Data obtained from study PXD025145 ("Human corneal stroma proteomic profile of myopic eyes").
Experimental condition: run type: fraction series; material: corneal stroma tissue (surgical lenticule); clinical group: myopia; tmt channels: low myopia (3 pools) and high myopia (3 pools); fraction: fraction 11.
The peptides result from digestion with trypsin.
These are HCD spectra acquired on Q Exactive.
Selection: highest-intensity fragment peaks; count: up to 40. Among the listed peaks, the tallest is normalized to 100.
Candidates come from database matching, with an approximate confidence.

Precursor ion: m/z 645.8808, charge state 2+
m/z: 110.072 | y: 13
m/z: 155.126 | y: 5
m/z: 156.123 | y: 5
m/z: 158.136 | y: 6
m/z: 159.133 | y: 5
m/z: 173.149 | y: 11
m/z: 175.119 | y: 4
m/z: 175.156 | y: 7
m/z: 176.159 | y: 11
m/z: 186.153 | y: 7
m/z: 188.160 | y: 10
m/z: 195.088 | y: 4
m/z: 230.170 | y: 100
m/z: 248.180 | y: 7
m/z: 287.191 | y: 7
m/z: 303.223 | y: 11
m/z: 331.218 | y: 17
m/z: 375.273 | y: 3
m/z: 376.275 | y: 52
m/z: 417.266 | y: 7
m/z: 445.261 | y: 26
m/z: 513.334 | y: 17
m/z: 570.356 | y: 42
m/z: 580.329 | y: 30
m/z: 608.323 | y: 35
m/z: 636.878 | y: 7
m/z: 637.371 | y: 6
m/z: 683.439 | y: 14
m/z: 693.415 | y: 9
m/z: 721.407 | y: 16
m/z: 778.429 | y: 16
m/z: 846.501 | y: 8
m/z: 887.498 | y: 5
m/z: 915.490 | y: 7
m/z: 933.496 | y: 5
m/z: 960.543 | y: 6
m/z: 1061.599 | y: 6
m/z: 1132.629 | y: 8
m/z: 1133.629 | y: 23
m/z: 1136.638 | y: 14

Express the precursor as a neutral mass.
From (m/z − 1.00728) × 2 we get 1289.747 Da.

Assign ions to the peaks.
110.072 imm H, 195.088 internal-GH, 230.170 intact tag, 303.223 a1, 331.218 b1, 376.275 y1, 417.266 a2, 445.261 b2, 513.334 y2, 570.356 y3, 580.329 a3, 608.323 b3, 636.878 precursor-H2O++, 637.371 precursor-NH3++, 683.439 y4, 693.415 a4, 721.407 b4, 778.429 b5, 846.501 y5, 887.498 a6, 915.490 b6, 960.543 y6

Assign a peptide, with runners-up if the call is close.
(tmt)-TNYIGHK(tmt) [99%]

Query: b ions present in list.
b1, b2, b3, b4, b5 and b6.

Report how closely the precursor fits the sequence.
By calculation the m/z is 645.8822, which means an error of -2.1 ppm.

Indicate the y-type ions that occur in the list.
y1, y2, y3, y4, y5 and y6.

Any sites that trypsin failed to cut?
It has none.